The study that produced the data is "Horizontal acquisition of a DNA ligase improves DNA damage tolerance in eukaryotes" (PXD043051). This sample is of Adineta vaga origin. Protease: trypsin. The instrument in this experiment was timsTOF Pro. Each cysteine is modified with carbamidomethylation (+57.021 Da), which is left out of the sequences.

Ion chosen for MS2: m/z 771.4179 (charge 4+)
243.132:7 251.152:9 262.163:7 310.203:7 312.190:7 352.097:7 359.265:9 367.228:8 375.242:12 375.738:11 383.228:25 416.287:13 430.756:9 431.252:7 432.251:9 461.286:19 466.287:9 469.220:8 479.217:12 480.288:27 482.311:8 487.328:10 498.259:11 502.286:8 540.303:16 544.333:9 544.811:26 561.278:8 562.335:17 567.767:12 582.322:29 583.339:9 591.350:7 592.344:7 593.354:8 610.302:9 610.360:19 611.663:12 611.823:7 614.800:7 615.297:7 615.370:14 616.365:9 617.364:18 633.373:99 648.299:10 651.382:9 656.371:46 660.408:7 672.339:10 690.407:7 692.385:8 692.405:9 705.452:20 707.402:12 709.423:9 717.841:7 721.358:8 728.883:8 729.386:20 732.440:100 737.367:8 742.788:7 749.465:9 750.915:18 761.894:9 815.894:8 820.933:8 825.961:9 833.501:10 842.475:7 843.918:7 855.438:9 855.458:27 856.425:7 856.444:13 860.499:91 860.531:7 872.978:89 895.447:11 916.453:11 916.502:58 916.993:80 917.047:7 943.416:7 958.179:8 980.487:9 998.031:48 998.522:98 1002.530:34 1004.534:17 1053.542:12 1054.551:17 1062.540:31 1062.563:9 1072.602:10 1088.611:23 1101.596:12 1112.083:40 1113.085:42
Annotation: y15^2 = 872.978 | y16^2 = 916.502 | y17^2 = 998.031 | y18^2 = 1062.540 | y15^3 = 582.322 | b9^2 = 480.288 | b10^2 = 544.811 | b10 = 1088.611 | b4 = 461.286 | y13^2 = 750.915 | y4 = 416.287 | y12^2 = 707.402 | y18-18^2 = 1053.542 | y9 = 1072.602 | y3 = 359.265 | b2 = 251.152 | y10^2 = 593.354
Ranking:
* IHPISAVQIEYSPFSLDIEREEIGVLK: highly likely
Calculated monoisotopic mass: 3081.6387 Da | Precursor error: +1.2 ppm | Matched intensity: 24% | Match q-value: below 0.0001 | Measured neutral mass: 3081.642 Da | Residues whose order the peaks leave open: I1-H2, P3-I4, S5-I9, P13-F14, L16-D17, E19-I23, V25-K27
Apparently also in the isolation window: ETPLVFYTFSPIK/2 at m/z 771.42, with b5 = 540.303 | y5 = 591.350 | y7 = 855.458 | y8 = 1002.530 | y9 = 1101.596